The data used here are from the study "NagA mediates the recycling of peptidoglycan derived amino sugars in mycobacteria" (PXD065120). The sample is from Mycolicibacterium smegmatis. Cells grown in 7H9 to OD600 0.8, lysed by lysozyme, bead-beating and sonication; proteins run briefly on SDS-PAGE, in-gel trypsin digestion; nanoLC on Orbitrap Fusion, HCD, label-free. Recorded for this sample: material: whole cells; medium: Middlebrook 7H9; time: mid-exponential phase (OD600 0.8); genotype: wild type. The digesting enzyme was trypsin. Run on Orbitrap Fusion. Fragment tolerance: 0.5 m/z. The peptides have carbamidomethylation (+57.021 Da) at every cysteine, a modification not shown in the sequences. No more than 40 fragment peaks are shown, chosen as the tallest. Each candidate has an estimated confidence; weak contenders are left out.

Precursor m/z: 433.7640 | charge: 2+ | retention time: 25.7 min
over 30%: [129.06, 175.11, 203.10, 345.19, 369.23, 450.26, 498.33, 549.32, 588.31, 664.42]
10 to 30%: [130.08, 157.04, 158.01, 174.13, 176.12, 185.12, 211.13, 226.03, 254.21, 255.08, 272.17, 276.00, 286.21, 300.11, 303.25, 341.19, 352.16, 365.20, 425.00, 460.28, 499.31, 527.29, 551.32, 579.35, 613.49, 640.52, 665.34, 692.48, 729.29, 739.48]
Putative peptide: PRDPLLR
Probability correct: 95%
PTMs: none
Elemental formula: C38H67N13O10
Calculated mass: 865.5134 Da
Precursor mass error: +0.1 ppm
Cleavages seen: 4 of 6
Species: Mycolicibacterium smegmatis
Specificity: one end was not made by the enzyme
Annotated peaks: {"y1-H2O": 157.04, "y1": 175.11, "b2": 254.21, "a3": 341.19, "b3-NH3": 352.16, "b3": 369.23, "prec-H2O++": 425.00, "y4": 498.33, "y4 iso1": 499.31, "a5": 551.32, "b5": 579.35, "y5": 613.49, "b6": 692.48}